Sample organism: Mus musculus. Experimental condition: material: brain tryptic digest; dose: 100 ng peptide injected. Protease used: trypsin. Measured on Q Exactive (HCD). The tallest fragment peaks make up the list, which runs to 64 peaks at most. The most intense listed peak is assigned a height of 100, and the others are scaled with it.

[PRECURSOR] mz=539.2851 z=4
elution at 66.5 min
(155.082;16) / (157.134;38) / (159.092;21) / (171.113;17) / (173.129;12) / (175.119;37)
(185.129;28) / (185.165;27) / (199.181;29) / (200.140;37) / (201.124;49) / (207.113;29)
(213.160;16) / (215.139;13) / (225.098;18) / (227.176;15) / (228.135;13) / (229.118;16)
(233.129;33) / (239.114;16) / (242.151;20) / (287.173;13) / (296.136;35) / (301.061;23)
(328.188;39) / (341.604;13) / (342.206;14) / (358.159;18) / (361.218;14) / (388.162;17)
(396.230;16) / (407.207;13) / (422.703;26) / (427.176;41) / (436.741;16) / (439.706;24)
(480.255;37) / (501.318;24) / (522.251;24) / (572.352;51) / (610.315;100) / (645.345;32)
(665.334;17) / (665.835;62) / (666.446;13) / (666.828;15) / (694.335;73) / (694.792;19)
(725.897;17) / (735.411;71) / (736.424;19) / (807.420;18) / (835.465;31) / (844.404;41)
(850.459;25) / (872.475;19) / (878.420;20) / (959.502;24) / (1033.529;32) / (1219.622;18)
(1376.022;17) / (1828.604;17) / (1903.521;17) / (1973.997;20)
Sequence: THGMLPGLQPYSHYALNVR 99%
Modified residues: none
Monoisotopic mass: 2153.0840 Da
Matched intensity: 52%
Bond coverage: 12 of 18
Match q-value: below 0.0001
From protein: Neuronal cell adhesion molecule (Nrcam, Q810U4)
Residues: 905-923
Species: Mus musculus
Order not fixed by the main ion series: T1-H2, L5-G7, P10-Y11, L16-V18
Annotation: [(175.119, "y1 +R"), (501.318, "y4 +LNV"), (572.352, "y5 +A"), (735.411, "y6 +Y"), (872.475, "y7 +H"), (436.741, "y7^2+"), (959.502, "y8 +S"), (480.255, "y8^2+"), (1219.622, "y10 +PY"), (610.315, "y10^2+"), (239.114, "b2 +TH"), (296.136, "b3 +G"), (427.176, "b4 +M"), (694.335, "b7 +LPG"), (807.420, "b8 +L"), (665.334, "y11-H2O^2+"), (665.835, "y11-NH3^2+"), (522.251, "b5-H2O"), (155.082, "internal PG"), (157.134, "internal AL-CO"), (171.113, "internal GL"), (185.129, "internal AL"), (200.140, "internal LN-CO"), (225.098, "internal SH"), (228.135, "internal LN"), (242.151, "internal LQ"), (388.162, "internal YSH")]